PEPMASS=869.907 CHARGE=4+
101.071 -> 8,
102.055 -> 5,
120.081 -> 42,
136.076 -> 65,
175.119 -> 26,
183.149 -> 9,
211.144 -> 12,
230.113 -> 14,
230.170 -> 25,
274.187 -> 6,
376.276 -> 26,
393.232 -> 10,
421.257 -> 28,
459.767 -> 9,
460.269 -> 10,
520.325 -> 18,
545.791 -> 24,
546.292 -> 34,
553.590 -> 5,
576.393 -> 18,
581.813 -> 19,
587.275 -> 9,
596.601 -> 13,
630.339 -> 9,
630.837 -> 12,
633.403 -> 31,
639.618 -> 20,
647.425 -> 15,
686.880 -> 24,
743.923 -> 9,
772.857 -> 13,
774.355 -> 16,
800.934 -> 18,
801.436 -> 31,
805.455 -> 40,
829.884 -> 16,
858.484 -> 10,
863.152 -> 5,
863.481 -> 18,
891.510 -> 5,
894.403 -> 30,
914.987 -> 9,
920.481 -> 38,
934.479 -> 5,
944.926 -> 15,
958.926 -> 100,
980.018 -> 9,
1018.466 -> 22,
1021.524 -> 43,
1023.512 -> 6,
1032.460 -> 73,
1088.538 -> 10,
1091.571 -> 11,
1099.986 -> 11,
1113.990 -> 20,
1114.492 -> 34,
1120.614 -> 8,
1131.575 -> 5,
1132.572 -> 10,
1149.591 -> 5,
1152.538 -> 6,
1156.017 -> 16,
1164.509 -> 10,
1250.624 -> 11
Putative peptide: (tmt)-YHEDEEDRLQNEEFYTQTDGDLVFVR
Certainty: very high
Matched intensity: 64% | Backbone bonds with an ion: 17 of 25 | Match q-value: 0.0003 | Species: Qipengyuania flava | Measured neutral mass: 3475.599 Da
Annotated peaks: imm. Q 101.071; imm. E 102.055; imm. F 120.081; imm. Y 136.076; y(1) 175.119; internal TQ 230.113; cleaved tag 230.170; y(2) 274.187; b(1) 393.232; y(3) 421.257; y(4) 520.325; b(11)^3+ 553.590; b(12)^3+ 596.601; y(5) 633.403; b(13)^3+ 639.618; b(10)^2+ 772.857; b(4) 774.355; y(7) 805.455; b(11)^2+ 829.884; b(12)^2+ 894.403; y(8) 920.481; b(13)^2+ 958.926; y(9) 1021.524; b(6) 1032.460; b(15)^2+ 1113.990; b(15)^2+ isotope 1114.492; y(10)-H2O 1131.575; y(10)-NH3 1132.572; y(10) 1149.591; b(16)-NH3^2+ 1156.017; b(16)^2+ 1164.509; y(11) 1250.624

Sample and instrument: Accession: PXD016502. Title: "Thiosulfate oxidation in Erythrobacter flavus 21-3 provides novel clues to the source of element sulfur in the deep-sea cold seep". Species sampled: Qipengyuania flava. Conditions of this sample: strain: 21-3; genome: CP032228; material: cells; genotype: wild type; medium: 2216E marine broth in artificial seawater. Proteolysis: trypsin. Which instrument and fragmentation? Q Exactive Plus and HCD.